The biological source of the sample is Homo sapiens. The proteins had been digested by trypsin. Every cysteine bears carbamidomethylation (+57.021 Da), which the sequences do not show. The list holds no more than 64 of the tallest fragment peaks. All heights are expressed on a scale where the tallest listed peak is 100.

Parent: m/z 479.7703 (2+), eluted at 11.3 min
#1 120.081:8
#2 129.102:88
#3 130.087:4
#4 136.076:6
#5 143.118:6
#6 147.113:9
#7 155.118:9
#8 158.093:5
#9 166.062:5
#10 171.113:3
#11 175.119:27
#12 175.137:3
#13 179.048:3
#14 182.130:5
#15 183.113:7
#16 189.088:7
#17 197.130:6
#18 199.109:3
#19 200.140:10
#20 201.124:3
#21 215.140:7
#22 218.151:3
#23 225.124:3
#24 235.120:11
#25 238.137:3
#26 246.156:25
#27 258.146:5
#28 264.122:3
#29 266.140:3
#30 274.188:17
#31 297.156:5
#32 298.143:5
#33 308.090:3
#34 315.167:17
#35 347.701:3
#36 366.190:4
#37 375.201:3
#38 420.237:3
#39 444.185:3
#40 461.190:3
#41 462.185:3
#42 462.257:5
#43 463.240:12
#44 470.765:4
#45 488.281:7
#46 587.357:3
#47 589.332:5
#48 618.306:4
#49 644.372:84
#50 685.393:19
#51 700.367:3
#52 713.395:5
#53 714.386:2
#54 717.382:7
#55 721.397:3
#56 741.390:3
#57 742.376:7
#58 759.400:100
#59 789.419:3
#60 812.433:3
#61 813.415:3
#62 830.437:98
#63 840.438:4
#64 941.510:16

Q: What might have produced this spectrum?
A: KAN[Deamidated]GVLEAR (firm, 99%)

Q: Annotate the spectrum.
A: 759.400 y7, 830.437 y8, 644.372 y6, 175.119 y1, 246.156 y2, 315.167 b3, 200.140 b2, 742.376 y7-NH3, 488.281 y4, 183.113 b2-NH3, 158.093 y1-NH3, 182.130 b2-H2O, 297.156 b3-H2O, 298.143 b3-NH3, 470.765 precursor-H2O++, 741.390 y7-H2O, 813.415 y8-NH3, 375.201 y3, 812.433 y8-H2O, 587.357 y5

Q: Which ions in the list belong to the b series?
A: b2 and b3.

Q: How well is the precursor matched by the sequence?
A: Theoretical m/z = 479.7694, thus error = +1.8 ppm.

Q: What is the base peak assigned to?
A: The signal at m/z 759.400 corresponds to y7, namely the last 7 residues (NGVLEAR), charge 1+.

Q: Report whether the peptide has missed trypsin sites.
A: After K1; 1 in total.